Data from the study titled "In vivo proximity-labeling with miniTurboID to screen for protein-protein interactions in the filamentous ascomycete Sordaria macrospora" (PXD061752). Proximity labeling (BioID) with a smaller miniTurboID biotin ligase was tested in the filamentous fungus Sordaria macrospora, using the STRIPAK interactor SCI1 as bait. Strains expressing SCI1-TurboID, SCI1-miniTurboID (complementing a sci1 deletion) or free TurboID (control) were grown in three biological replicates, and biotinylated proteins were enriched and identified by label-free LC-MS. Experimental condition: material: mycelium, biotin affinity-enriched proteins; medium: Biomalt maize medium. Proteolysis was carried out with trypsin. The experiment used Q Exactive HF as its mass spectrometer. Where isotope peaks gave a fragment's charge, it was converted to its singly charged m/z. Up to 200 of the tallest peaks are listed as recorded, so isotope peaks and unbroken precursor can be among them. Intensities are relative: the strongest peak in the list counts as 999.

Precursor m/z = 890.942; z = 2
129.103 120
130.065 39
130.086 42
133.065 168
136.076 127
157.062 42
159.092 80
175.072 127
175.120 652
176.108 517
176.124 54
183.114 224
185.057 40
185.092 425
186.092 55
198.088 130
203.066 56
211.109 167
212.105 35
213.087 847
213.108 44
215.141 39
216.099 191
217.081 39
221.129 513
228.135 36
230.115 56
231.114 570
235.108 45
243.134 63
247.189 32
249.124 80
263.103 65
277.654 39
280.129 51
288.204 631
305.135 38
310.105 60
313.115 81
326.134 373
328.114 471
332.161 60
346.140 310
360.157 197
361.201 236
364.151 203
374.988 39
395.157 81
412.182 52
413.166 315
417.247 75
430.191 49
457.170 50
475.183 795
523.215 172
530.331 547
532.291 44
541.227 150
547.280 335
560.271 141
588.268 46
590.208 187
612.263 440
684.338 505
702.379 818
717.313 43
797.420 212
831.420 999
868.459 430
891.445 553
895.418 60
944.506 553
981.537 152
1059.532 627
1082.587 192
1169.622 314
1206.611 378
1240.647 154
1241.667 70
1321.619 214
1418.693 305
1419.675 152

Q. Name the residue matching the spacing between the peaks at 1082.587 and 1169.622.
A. Gap: 87.035 | Match: serine (S) | Residue mass: 87.032

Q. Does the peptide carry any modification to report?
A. Yes: cyclisation to pyroglutamate on the N-terminus.

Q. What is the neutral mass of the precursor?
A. 1779.869 Da, which is the difference m/z − 1.00728 multiplied by 2.

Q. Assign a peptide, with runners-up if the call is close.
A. [-17.0265]-QVDSQASTLALHWWR
Match probability: 99%
Not ruled out: n/a

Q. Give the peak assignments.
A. 159.092 [immonium W]; 175.120 [y1]; 176.124 [y1 isotope]; 183.114 [a2]; 211.109 [b2]; 326.134 [b3]; 361.201 [y2]; 395.157 [b4-H2O]; 413.166 [b4]; 430.191 [internal-VDSQ]; 523.215 [b5-H2O]; 541.227 [b5]; 547.280 [y3]; 612.263 [b6]; 684.338 [y4]; 797.420 [y5]; 868.459 [y6]; 895.418 [b9-H2O]; 981.537 [y7]; 1082.587 [y8]; 1169.622 [y9]; 1240.647 [y10]

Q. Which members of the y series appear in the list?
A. y1, y2, y3, y4, y5, y6, y7, y8, y9 and y10.

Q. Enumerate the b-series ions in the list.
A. b2, b3, b4, b5 and b6.

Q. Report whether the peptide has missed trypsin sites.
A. The peptide contains none.

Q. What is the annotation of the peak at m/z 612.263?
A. The ion b6 accounts for m/z 612.263: the first 6 residues (QVDSQA), charge 1+.